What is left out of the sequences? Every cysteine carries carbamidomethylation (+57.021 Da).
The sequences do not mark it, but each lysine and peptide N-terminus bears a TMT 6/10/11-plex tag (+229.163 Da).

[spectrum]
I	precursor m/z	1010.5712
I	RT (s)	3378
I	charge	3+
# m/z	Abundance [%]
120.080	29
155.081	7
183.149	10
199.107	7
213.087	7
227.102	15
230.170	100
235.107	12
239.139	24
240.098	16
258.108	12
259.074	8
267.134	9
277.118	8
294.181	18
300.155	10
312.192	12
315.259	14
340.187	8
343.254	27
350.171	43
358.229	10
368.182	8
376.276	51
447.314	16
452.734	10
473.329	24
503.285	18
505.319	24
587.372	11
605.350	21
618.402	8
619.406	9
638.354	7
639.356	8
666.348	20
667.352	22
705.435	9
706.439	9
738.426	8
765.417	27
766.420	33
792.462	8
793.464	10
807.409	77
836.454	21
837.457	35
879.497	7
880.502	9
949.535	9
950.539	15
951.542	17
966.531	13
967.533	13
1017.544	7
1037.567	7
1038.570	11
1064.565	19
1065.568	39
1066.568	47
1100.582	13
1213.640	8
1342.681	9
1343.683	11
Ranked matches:
1. LFDSDPITVVLPEEVSKDNPK, good, 90%
Modified residues: only the fixed ones
Molecular formula: C129[13C]12H228N27[15N]3O42
Calculated mass: 3028.6941 Da
Error: -0.8 ppm
Matched intensity: 36%
Backbone bonds with an ion: 7 of 20
Peak labels: 376.28 y1+ | 473.33 y2+ | 587.37 y3+ | 343.25 b1+ | 605.35 b3+ | 807.41 b5+ | 1017.54 b7+ | 1100.58 b8-H2O+ | 315.26 a1+ | 294.18 internal PIT-H2O | 312.19 internal PIT | 340.19 internal LPE | 120.08 immonium F | 230.17 intact tag

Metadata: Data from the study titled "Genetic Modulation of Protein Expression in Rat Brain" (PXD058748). Organism(s): Rattus norvegicus. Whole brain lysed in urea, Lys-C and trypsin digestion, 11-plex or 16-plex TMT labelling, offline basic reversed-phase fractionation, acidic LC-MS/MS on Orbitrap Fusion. Experimental condition: material: whole brain. Proteolysis was carried out with trypsin. Acquisition: HCD on Orbitrap Fusion.